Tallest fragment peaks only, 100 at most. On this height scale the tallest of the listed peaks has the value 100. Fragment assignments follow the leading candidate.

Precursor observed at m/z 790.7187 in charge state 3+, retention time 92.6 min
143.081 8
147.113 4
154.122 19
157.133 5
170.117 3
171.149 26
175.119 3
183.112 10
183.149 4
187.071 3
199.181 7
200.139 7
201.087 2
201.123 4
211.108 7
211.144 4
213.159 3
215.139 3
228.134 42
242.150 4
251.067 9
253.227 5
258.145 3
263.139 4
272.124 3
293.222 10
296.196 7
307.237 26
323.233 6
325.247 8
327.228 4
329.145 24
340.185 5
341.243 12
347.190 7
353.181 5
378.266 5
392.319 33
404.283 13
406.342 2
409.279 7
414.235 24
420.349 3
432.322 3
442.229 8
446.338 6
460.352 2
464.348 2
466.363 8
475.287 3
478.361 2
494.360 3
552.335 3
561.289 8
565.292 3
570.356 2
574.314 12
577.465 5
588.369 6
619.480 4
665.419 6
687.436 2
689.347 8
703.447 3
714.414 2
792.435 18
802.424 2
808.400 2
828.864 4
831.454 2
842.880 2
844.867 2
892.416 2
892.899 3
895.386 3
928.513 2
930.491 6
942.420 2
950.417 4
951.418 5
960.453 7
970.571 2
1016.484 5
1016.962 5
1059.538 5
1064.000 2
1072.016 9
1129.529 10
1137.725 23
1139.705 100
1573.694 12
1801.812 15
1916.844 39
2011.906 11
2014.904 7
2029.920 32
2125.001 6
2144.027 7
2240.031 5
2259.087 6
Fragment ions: 147.113 y1 +K, 347.190 y3 +AE, 574.314 y5 +NI, 689.347 y6 +D, 802.424 y7 +L, 930.491 y8 +Q, 1059.538 y9 +E, 1573.694 y13, 844.867 y14(2+) +D, 1801.812 y15 +L, 1916.844 y16 +D, 2029.920 y17 +L, 1072.016 y18(2+) +L, 228.134 b2 +LN, 258.145 y2-H2O, 892.416 y15-H2O(2+), 892.899 y15-NH3(2+), 950.417 y16-NH3(2+), 2011.906 y17-H2O, 2125.001 y18-H2O, 2240.031 y19-NH3, 211.108 b2-NH3, 200.139 a2, 329.145 int AEQ, 442.229 int LAEQ
Putative peptide: LNLLDLDYELAEQLDNIAEK plus a calcium ion in place of two protons (+37.947 Da), site not determined - 90%

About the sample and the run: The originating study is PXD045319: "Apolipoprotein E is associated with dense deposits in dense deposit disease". The sample derives from Homo sapiens. Conditions of this sample: material: laser-microdissected glomeruli (FFPE kidney biopsy); clinical group: dense deposit disease. The digestion used trypsin.